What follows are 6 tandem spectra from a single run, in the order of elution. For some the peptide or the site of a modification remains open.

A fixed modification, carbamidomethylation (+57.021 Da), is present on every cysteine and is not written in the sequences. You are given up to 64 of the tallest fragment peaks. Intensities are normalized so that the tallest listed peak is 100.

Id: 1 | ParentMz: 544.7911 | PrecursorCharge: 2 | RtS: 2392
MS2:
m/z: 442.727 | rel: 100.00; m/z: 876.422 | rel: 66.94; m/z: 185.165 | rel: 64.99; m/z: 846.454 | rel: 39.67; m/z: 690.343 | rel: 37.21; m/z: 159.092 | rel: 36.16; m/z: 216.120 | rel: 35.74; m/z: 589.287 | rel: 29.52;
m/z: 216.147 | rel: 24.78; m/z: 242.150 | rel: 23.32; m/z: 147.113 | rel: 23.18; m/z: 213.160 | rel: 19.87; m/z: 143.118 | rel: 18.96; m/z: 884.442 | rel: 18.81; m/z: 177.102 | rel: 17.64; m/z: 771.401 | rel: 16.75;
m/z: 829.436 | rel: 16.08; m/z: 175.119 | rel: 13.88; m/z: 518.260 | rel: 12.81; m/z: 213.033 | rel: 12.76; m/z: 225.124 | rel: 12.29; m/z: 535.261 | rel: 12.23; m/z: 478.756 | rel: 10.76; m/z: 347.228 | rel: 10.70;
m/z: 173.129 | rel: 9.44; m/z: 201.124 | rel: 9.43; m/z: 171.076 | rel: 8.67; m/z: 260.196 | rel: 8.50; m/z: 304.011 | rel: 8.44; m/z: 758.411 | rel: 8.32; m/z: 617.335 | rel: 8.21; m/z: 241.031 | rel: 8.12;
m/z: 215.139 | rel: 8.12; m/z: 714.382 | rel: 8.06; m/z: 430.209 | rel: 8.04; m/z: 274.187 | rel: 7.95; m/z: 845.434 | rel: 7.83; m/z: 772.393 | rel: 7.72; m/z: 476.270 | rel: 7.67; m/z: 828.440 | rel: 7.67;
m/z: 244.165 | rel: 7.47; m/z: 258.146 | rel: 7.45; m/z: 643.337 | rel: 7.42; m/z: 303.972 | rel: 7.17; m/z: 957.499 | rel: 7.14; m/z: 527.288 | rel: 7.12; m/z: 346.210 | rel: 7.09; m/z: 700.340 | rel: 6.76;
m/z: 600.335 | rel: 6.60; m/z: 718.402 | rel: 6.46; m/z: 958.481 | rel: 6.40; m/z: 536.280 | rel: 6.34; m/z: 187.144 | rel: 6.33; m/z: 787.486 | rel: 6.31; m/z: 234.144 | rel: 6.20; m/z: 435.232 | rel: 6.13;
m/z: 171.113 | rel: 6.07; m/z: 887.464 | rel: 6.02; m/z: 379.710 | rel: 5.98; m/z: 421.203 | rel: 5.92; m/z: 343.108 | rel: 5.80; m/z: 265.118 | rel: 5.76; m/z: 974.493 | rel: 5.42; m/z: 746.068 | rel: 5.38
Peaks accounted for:
- y1 +K, 147.113
- y3 +AQ, 346.210
- y5 +GD, 518.260
- y7 +TA, 690.343
- y8 +W, 876.422
- b2 +VI, 213.160
- y2-NH3, 258.146
- a2, 185.165
- precursor-NH3 2+, 536.280
- W immonium, 159.092
Leading candidate: VIWTAGDAQK, 99%
Bonds covered: 5 of 9
Likely co-fragmented peptide: LQQEIESLK [z=2] - b2 242.150, y2 260.196, y3 347.228, y4 476.270, y6 718.402, y7 846.454

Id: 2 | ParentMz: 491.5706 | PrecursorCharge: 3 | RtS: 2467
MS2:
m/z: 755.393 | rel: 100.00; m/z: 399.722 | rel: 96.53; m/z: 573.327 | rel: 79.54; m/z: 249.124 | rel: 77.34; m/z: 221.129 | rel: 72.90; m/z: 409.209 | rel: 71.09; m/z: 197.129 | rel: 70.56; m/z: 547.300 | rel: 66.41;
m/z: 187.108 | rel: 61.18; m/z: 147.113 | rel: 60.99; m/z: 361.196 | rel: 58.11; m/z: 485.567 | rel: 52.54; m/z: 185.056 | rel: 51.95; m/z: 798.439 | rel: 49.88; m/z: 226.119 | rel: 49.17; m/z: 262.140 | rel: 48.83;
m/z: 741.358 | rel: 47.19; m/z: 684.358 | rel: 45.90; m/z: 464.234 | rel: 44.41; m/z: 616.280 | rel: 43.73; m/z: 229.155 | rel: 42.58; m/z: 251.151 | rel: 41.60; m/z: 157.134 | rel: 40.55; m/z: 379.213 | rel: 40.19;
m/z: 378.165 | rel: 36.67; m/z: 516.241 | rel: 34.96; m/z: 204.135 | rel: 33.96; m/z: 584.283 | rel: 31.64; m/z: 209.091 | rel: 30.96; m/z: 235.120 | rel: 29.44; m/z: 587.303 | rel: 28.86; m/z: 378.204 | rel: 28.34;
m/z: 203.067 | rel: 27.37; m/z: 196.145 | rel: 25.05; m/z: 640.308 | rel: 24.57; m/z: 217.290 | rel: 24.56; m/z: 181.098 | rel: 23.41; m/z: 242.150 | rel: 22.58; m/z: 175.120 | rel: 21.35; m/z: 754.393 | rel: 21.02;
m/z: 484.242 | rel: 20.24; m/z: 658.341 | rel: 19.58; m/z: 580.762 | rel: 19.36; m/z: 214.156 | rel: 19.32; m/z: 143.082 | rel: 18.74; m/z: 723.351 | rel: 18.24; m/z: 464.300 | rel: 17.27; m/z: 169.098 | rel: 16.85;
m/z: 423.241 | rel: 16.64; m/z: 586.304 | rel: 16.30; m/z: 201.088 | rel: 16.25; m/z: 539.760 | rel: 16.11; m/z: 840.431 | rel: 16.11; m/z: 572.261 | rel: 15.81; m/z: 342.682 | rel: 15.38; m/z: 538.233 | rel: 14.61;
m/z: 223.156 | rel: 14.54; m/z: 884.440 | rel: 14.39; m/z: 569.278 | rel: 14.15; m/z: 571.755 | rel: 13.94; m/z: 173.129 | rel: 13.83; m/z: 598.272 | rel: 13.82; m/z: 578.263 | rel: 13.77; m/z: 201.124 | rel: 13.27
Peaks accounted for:
- y1 +R, 175.120
- y4 +WVS, 547.300
- y5 +H, 684.358
- y5 2+, 342.682
- y6 +A, 755.393
- y6 2+, 378.204
- y7 +E, 884.440
- y8 2+ +M[+15.9949], 516.241
- y9 2+ +E, 580.762
- y10 2+ +A, 616.280
- b2 +QL, 242.150
- y8-CH4SO 2+, 484.242
- y9-H2O 2+, 571.755
- y10-CH4SO 2+, 584.283
- a2, 214.156
- precursor-H2O 3+, 485.567
- y9-H2O 2+ iso1, 572.261
Leading candidate: QLAEM[+15.9949]EAHWVSR, 99%
Bonds covered: 8 of 11
Protein: GTPase, IMAP family member 4 (GIMAP4, A0AAF6DMA5)

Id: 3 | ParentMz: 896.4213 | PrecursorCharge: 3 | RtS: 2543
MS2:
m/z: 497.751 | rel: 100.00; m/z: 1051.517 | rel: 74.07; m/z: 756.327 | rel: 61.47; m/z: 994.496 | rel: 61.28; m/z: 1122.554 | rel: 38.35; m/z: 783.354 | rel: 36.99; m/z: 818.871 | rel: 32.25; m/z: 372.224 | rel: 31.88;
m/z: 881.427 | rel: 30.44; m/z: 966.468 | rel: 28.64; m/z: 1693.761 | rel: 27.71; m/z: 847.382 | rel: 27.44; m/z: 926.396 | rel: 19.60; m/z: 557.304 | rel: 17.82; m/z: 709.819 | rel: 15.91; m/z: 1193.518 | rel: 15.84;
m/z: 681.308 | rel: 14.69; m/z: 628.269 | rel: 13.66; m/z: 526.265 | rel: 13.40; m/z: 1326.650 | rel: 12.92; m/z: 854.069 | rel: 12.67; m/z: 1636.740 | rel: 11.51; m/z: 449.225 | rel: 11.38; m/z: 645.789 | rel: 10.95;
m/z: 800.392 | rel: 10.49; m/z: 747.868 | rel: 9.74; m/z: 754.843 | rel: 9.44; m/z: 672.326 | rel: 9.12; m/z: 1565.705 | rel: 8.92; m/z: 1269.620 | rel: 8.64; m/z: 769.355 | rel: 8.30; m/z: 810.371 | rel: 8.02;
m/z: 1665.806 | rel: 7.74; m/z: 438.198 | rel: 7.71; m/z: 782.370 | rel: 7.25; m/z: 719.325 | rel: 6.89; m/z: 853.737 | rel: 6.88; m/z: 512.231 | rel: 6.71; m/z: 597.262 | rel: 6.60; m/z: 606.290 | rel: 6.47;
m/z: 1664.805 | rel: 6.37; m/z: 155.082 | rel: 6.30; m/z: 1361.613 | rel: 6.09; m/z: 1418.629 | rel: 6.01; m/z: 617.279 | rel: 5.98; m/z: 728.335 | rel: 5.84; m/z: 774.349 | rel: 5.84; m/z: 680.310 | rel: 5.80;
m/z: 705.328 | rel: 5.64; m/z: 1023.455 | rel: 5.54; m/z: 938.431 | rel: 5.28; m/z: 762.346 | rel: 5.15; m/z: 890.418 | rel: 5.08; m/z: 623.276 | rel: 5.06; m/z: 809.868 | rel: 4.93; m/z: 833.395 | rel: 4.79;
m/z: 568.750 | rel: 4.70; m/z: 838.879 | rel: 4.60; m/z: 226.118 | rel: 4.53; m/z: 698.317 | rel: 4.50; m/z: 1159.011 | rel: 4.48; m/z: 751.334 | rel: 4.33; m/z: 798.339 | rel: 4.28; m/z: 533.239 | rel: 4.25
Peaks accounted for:
- y5, 672.326
- y8 +HEL, 1051.517
- y8 2+, 526.265
- y9 +A, 1122.554
- b14, 1565.705
- b15 +A, 1636.740
- precursor-H2O 3+, 890.418
Leading candidate: DVMVGLMYPPPSYDAHELWHAMK, 60%; else none of these, 40%

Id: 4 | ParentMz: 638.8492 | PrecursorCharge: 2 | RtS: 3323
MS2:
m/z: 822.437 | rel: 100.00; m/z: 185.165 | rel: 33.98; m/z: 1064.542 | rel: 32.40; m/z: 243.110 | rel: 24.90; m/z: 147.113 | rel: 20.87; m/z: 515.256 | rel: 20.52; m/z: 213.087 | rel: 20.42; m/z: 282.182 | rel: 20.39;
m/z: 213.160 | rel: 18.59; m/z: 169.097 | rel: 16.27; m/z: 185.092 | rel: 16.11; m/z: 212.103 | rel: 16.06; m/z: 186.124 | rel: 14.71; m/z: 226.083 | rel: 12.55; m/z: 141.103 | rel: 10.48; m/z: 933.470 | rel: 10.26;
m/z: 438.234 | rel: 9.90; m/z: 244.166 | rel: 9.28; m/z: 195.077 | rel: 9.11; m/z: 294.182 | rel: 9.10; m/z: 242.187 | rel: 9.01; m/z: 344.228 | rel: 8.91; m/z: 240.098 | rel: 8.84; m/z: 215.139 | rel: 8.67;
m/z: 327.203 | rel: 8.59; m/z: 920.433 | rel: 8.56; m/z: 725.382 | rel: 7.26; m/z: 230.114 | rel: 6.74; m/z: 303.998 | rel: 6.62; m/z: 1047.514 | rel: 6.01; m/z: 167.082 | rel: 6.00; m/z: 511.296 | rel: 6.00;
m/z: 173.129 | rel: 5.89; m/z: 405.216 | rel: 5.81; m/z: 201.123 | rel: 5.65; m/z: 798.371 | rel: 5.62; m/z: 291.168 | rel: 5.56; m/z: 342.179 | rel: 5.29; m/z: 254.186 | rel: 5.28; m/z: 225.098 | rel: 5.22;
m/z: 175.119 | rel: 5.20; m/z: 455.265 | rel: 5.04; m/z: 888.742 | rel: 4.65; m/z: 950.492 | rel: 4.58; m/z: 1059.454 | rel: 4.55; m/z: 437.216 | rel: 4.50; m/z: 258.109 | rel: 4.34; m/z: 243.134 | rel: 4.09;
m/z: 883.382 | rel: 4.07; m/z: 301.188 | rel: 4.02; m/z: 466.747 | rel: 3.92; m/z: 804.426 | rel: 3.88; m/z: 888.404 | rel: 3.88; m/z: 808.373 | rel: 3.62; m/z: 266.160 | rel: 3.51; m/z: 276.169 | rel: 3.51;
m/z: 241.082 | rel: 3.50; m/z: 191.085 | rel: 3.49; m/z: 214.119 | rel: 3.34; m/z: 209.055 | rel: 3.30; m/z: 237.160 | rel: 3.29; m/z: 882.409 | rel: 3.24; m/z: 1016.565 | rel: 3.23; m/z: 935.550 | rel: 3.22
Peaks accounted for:
- y1 +K, 147.113
- y3 +GS, 291.168
- y4 +F, 438.234
- y7 +SSL, 725.382
- y8 +P, 822.437
- y9 +Q, 950.492
- y10 +N, 1064.542
- b2 +IV, 213.160
- b3 +N, 327.203
- b4 +Q, 455.265
- y8-H2O, 804.426
- y9-NH3, 933.470
- y9-H2O 2+, 466.747
- y10-NH3, 1047.514
- a2, 185.165
- int PS-H2O, 167.082
- int SL-CO, 173.129
- int PS, 185.092
- int VN-CO, 186.124
- int SL, 201.123
- int VN, 214.119
- int NQ, 243.110
- int VNQ, 342.179
- int SLFG, 405.216
Leading candidate: IVNQPSSLFGSK, 99%
Bonds covered: 7 of 11
Protein: E3 ubiquitin-protein ligase HUWE1 (HUWE1, A0AAA9SGA6)

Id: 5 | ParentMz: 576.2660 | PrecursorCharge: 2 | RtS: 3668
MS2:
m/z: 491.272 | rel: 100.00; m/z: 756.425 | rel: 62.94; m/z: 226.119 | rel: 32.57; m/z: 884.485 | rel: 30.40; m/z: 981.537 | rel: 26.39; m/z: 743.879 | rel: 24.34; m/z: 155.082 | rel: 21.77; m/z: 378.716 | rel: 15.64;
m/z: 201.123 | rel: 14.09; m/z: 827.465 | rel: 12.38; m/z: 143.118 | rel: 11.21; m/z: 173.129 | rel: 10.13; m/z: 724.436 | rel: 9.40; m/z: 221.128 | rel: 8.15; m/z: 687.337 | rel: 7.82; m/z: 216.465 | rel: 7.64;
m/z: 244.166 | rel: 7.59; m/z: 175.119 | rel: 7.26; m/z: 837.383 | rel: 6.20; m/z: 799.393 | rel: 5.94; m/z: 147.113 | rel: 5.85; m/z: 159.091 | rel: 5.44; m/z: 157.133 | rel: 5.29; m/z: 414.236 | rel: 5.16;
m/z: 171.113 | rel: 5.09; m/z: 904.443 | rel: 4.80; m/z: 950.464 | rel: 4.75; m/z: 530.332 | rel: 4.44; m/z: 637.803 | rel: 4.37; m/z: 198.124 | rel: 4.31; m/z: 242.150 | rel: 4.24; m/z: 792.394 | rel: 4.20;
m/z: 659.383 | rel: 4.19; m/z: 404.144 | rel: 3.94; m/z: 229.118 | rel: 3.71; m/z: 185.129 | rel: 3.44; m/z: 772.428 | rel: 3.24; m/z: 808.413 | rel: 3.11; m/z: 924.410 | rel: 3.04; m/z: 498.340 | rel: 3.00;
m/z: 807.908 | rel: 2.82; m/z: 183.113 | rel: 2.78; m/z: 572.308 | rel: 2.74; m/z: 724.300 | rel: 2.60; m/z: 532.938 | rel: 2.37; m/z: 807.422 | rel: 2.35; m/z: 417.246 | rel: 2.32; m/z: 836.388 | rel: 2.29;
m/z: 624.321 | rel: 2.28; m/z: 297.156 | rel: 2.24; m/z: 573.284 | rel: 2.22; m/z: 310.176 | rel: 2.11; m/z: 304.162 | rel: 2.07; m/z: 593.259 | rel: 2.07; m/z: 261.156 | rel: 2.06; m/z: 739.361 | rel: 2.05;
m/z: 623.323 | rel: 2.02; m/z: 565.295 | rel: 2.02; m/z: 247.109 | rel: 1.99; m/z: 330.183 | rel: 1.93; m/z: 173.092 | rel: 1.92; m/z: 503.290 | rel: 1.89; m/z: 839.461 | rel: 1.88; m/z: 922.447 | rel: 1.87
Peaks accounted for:
- y1 +K, 147.113
- y10, 837.383
- y11 +S, 924.410
- b2 +LG, 171.113
- b4-H2O, 297.156
- a2, 143.118
Leading candidate: LGGSGGSNGSSSGK, 90%
Bonds covered: 4 of 13
Likely co-fragmented peptide: AVPGAPELLER [z=2] - y1 175.119, y2 304.162, y3 417.246, y4 530.332, y6 756.425, y7 827.465, y8 884.485, y9 981.537

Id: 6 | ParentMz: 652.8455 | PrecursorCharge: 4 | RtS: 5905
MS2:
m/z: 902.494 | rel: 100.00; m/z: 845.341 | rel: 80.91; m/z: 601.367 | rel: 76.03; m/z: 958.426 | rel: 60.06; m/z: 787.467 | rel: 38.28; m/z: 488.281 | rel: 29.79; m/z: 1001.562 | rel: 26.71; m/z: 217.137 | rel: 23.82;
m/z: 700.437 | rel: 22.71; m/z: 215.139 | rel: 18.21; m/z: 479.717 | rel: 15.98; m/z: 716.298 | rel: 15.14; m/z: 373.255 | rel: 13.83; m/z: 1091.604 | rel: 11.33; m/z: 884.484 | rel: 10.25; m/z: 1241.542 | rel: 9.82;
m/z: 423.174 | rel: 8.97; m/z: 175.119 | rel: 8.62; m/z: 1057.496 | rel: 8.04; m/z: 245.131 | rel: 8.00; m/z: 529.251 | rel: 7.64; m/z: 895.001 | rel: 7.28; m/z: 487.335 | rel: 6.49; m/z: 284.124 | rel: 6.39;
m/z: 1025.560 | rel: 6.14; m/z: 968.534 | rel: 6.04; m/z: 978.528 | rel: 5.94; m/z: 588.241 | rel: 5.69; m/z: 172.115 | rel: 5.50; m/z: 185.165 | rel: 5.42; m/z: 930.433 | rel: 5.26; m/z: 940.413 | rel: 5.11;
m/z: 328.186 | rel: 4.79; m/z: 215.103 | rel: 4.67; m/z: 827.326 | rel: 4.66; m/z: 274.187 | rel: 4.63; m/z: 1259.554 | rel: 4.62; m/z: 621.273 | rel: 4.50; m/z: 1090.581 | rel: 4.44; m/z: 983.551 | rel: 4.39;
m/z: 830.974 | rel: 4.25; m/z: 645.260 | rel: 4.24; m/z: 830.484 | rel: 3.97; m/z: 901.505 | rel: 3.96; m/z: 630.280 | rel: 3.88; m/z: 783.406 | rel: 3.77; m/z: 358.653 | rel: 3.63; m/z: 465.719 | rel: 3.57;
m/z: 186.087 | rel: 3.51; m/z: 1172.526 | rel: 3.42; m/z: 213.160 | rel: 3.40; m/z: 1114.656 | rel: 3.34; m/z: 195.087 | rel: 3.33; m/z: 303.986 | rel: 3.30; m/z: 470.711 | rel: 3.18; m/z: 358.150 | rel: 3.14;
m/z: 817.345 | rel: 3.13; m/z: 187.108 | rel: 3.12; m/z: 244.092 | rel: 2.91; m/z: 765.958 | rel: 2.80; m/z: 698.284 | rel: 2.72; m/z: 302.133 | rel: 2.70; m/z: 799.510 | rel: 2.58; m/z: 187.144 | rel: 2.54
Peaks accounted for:
- y4, 487.335
- y6 +NV, 700.437
- y7 +V, 799.510
- y13 2+, 765.958
- y14 2+ +E, 830.484
- y15 2+ +E, 895.001
- y16 2+ +F, 968.534
- y17 2+ +N, 1025.560
- b2 +ML, 245.131
- a2, 217.137
Leading candidate: MLANENFEEYLRALDVNVALRK, 90%
Bonds covered: 9 of 21
Protein: Retinol-binding protein 1 (RBP1, P02694)
Likely co-fragmented peptide: GHYTEGAELVDSVLDVVR [z=3] - y1 175.119, b2 195.087, y2 274.187, b3 358.150, y3 373.255, y4 488.281, b5 588.241, y5 601.367, b6 645.260, b7 716.298, y7 787.467, b8 845.341, y8 902.494, b9 958.426, y9 1001.562, b10 1057.496, b11 1172.526, b12 1259.554

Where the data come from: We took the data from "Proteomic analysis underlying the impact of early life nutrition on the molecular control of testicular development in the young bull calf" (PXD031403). Material from Bos taurus was analysed. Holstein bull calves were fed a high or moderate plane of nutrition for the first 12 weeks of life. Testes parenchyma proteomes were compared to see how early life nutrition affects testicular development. Conditions of this sample: material: testes parenchyma. Proteins were digested with trypsin. Spectra were recorded on Q Exactive using HCD fragmentation.